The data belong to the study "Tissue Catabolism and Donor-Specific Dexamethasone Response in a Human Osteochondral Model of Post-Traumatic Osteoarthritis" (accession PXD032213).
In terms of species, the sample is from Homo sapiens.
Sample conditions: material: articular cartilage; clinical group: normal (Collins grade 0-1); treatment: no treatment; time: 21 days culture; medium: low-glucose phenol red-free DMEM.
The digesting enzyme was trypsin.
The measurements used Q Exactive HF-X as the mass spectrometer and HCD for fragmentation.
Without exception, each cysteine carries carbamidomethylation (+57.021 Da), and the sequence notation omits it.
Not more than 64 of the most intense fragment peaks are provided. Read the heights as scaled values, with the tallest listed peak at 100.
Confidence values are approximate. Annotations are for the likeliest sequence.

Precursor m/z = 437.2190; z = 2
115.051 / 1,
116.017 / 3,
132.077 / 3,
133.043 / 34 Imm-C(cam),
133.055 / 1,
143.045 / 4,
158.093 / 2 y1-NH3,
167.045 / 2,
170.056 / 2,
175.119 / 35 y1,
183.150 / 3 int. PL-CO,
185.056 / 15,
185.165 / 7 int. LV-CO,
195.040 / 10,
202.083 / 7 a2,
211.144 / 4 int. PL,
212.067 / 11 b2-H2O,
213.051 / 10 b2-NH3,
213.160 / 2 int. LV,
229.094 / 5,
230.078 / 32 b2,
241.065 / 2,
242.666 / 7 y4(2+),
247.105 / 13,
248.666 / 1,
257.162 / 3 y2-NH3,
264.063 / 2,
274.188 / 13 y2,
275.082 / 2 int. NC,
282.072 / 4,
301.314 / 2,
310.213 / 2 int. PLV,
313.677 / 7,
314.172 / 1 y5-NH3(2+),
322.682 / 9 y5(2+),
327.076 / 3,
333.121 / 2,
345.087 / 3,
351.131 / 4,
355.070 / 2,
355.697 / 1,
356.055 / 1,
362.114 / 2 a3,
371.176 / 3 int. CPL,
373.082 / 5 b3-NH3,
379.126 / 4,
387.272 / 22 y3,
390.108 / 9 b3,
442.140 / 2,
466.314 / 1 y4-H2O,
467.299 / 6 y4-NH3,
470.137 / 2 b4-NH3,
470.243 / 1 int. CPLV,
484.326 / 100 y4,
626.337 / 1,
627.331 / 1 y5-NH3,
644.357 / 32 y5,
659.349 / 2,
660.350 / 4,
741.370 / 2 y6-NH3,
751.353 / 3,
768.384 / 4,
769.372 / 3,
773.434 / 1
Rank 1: DNCPLVR [very high, 99%]
Formula: C35H60N12O12S | Error: +6.9 ppm | Matched intensity: 75% | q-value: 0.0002 | Source protein: Cartilage oligomeric matrix protein (COMP, P49747) | Location: 326-332